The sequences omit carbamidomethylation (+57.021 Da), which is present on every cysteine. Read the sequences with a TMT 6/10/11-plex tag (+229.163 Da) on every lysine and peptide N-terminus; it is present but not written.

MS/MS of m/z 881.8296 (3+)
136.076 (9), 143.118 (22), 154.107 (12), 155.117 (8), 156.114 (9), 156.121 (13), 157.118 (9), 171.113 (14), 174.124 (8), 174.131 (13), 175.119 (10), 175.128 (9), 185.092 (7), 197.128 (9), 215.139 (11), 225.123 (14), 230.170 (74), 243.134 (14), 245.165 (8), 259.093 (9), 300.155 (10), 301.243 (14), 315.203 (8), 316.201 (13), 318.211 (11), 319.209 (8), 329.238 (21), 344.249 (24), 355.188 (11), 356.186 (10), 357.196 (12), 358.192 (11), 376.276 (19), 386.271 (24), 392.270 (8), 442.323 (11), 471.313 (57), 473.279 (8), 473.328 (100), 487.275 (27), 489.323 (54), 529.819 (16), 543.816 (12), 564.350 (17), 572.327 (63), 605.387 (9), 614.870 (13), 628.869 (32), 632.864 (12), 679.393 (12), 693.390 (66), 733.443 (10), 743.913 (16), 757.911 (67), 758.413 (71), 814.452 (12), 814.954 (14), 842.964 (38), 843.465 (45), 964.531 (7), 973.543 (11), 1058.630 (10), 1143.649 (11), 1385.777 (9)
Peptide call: RPFTQNLGLEELGIELDP(ox)K
Est. probability: 90%
Close rivals: -
Modifications: oxidation on P18
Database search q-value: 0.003
Protein's organism: Mus musculus
Observed mass: 2642.467 Da
Residues the ladder does not order: P2-N6, I14-D17
Peak labels: 376.276 [y1], 489.323 [y2], 245.165 [y2(2+)], 386.271 [b1], 973.543 [b6], 487.275 [b6(2+)], 543.816 [b7(2+)], 1143.649 [b8], 572.327 [b8(2+)], 628.869 [b9(2+)], 1385.777 [b10], 693.390 [b10(2+)], 757.911 [b11(2+)], 814.452 [b12(2+)], 842.964 [b13(2+)], 471.313 [y2-H2O], 300.155 [GLE internal], 230.170 [intact tag], 758.413 [b11(2+) isotope], 814.954 [b12(2+) isotope], 843.465 [b13(2+) isotope]

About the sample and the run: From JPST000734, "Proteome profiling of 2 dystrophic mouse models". The sample originates from Mus musculus. Recorded for this sample: strain: C57BL/6 background; material: tibialis anterior muscle; health: mixed: healthy and Duchenne muscular dystrophy models; multiplexed genotypes: wild type, mdx, mdx52 (3 mice each); fraction: IEF fraction 52. The peptides come from proteins digested with trypsin. Measured on Q Exactive (HCD).